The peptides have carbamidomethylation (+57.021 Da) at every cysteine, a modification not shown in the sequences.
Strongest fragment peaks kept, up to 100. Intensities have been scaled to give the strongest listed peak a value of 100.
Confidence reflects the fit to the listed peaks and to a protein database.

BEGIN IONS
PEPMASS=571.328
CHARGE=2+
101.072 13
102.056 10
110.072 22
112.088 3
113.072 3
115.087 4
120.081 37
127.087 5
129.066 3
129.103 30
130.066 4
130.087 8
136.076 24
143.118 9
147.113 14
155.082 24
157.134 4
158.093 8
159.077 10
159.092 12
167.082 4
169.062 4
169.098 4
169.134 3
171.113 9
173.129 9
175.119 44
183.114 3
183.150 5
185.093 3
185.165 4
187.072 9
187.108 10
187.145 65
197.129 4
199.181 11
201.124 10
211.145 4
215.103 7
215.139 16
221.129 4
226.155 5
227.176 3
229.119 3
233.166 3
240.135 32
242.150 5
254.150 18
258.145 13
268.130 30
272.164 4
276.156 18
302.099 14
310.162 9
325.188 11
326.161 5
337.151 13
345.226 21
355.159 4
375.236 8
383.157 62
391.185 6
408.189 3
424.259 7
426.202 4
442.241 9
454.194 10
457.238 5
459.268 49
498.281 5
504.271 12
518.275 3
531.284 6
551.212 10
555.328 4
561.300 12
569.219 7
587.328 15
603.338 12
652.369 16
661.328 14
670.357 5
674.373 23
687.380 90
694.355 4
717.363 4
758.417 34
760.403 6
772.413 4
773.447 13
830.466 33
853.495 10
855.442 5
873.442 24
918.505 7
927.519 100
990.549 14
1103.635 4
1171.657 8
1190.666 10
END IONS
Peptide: TLPGVAVLDEK
Certainty: very high
PTMs: none
Molecular formula: C51H88N12O17
Monoisotopic mass: 1140.6390 Da
Bond coverage: 9 of 10
Protein's organism: Trypanosoma brucei
Measured neutral mass: 1140.641 Da
Stretches of unproven order: T1-L2
Peak labels: 102.056 (immonium E); 129.103 (y1-H2O); 130.087 (y1-NH3); 147.113 (y1); 187.145 (a2); 197.129 (b2-H2O); 215.139 (b2); 254.150 (PGV internal); 258.145 (y2-H2O); 276.156 (y2); 325.188 (PGVA internal); 391.185 (y3); 424.259 (PGVAV internal); 504.271 (y4); 603.338 (y5); 674.373 (y6); 773.447 (y7); 830.466 (y8); 927.519 (y9)

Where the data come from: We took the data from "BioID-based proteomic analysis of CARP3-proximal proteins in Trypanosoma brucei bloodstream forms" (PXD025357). Sampled organism(s): Trypanosoma brucei. The study asks which proteins lie close to the flagellar tip protein CARP3, which is needed for social motility and tsetse fly salivary gland colonization in Trypanosoma brucei. Proteolysis was carried out with trypsin. For these measurements the instrument was Q Exactive. Multiply charged fragments may be listed at their singly charged m/z, since the data were charge-deconvoluted.